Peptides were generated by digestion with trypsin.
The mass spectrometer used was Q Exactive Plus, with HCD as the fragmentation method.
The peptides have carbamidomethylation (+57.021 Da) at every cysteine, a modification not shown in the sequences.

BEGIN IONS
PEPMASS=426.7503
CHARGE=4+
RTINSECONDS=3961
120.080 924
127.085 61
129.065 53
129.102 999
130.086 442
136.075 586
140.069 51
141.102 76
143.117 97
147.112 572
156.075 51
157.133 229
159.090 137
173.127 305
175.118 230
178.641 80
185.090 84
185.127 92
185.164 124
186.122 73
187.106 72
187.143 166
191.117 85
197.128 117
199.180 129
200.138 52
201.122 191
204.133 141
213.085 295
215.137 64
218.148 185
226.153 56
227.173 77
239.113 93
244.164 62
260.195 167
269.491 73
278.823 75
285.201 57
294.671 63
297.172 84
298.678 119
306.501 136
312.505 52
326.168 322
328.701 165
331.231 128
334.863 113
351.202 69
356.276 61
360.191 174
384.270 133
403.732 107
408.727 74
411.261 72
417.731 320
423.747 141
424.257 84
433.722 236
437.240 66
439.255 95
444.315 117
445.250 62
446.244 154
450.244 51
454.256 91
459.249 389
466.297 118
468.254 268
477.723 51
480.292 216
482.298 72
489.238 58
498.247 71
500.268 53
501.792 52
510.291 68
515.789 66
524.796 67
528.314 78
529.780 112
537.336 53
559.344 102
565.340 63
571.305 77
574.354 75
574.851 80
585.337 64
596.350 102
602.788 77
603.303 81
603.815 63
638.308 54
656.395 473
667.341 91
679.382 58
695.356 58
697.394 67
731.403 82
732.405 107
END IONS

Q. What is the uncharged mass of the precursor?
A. M = (m/z − 1.00728) × 4 = 1702.972 Da.

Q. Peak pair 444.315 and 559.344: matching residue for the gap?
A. Spacing 115.029 -> aspartate (D), residue mass 115.027.

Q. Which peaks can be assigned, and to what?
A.
m/z 129.102: y1-H2O
m/z 147.112: y1
m/z 656.395: y6
m/z 130.086: y1-NH3
m/z 459.249: b8-H2O 2+
m/z 326.168: IPD internal
m/z 417.731: b7 2+
m/z 468.254: b8 2+
m/z 201.122: y2-NH3
m/z 218.148: y2
m/z 328.701: y6 2+
m/z 384.270: b3
m/z 331.231: y3
m/z 298.678: b5 2+
m/z 444.315: y4
m/z 596.350: b5
m/z 559.344: y5
m/z 439.255: IPDL internal
m/z 278.823: b7 3+
m/z 408.727: b7-H2O 2+
m/z 510.291: PDLLA internal
m/z 697.394: b6
m/z 524.796: b9 2+
m/z 515.789: b9-H2O 2+
m/z 603.815: y11-NH3 2+
m/z 356.276: a3
m/z 679.382: b6-H2O
m/z 285.201: b2
m/z 200.138: y2-H2O
m/z 312.505: b8 3+

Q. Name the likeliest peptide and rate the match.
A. RKVPDTHTIPDLLAK (99%)

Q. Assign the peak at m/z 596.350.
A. What appears at m/z 596.350 is b5, namely the first 5 residues (RKVPD), charge 1+.

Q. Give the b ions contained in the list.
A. b2, b3, b5, b6, b7, b8 and b9.